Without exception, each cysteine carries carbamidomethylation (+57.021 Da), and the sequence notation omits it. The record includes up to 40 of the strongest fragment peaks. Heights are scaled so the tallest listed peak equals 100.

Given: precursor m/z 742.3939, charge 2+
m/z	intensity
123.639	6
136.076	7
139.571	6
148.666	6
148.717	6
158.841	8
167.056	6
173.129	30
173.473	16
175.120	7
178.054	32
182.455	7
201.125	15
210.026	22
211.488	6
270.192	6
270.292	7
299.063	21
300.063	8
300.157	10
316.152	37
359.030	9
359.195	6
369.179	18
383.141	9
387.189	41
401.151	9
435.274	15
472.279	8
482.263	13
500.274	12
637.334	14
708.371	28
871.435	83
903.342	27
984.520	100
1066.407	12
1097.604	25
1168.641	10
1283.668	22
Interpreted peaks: 175.120 (y1+), 435.274 (y3+), 637.334 (y5+), 708.371 (y6+), 871.435 (y7+), 984.520 (y8+), 1097.604 (y9+), 1168.641 (y10+), 1283.668 (y11+), 201.125 (b2+), 316.152 (b3+), 387.189 (b4+), 500.274 (b5+), 270.192 (y2-H2O+), 369.179 (b4-H2O+), 482.263 (b5-H2O+), 173.129 (a2+), 359.195 (a4+), 472.279 (a5+), 300.157 (int. IDA), 136.076 (immonium Y)
Leading candidate: SIDAIIYASDFLR (near certain)
Mass error: +0.9 ppm
Cleavages seen: 9 of 12
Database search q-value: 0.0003
Organism: Kuenenia stuttgartiensis
Precursor neutral mass: 1482.773 Da
Specificity: one end was not made by the enzyme

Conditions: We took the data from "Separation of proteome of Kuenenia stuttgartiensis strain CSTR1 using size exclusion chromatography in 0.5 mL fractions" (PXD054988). The specimen is from Candidatus Kuenenia stuttgartensis. Sample details: run type: fraction series; strain: CSTR1; material: cell extract; extract: size exclusion fraction F18 (0.5 mL); fraction: F18. Protease: trypsin. MS2 spectra: HCD, acquired on Orbitrap Fusion.